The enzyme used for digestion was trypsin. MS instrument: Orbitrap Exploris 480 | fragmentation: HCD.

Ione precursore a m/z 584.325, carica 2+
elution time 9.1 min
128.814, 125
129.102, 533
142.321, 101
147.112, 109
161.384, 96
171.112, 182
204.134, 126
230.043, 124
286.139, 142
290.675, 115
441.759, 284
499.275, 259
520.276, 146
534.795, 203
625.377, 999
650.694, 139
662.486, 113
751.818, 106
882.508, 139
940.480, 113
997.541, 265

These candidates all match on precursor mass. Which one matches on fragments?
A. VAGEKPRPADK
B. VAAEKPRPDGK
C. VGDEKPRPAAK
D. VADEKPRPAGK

Option D: VADEKPRPAGK. Matched ions (b and y): 5 for A, 6 for B, 2 for C and 10 for D.

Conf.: 99%
Marked peaks:
| m/z | ion |
|---|---|
| 147.112 | y1 |
| 204.134 | y2 |
| 625.377 | y6 |
| 882.508 | y8 |
| 441.759 | y8++ |
| 997.541 | y9 |
| 499.275 | y9++ |
| 534.795 | y10++ |
| 171.112 | b2 |
| 286.139 | b3 |
| 129.102 | y1-H2O |